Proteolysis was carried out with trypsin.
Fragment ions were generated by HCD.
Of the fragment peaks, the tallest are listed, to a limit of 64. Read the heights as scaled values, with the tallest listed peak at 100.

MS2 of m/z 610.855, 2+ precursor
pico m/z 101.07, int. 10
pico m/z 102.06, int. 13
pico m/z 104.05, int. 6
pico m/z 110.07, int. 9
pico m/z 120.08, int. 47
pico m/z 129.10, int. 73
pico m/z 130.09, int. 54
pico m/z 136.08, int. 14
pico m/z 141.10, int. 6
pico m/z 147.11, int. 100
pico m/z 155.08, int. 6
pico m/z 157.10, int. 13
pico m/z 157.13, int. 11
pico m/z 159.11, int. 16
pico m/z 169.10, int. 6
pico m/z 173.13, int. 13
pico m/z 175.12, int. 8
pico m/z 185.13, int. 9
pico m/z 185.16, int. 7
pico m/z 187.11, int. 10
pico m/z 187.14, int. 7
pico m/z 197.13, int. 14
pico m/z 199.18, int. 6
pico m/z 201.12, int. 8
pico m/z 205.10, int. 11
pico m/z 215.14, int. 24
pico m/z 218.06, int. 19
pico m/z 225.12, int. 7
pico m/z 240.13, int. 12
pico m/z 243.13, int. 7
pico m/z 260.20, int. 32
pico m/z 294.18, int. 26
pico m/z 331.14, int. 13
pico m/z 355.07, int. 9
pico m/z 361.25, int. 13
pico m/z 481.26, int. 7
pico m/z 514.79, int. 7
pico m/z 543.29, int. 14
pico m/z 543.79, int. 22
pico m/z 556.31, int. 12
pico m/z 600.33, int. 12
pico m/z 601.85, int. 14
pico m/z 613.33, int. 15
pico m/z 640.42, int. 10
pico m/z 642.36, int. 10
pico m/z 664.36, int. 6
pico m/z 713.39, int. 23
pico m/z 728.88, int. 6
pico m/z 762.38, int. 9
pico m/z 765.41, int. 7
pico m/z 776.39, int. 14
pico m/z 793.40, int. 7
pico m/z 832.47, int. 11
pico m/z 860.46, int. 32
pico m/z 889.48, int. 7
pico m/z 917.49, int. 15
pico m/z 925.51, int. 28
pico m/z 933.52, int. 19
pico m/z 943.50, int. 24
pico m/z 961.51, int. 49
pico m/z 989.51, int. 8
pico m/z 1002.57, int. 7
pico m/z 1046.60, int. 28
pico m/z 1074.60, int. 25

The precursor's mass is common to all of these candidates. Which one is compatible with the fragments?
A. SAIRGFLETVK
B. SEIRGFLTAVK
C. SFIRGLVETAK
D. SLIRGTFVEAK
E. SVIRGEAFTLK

E, peptide SVIRGEAFTLK. Matches among the b and y ions: 2 for A, 3 for B, 2 for C, 3 for D and 10 for E.

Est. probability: 99%
What each peak is: 102.06 [immonium E], 120.08 [immonium F], 129.10 [y1-H2O], 130.09 [y1-NH3], 147.11 [y1], 159.11 [a2], 169.10 [b2-H2O], 187.11 [b2], 187.14 [internal-TL-CO], 197.13 [internal-TL-H2O], 215.14 [internal-TL], 260.20 [y2], 361.25 [y3], 481.26 [b9++], 601.85 [precursor-H2O++], 642.36 [b6], 713.39 [b7], 832.47 [a8], 860.46 [b8], 933.52 [a9], 943.50 [b9-H2O], 961.51 [b9], 1046.60 [a10], 1074.60 [b10]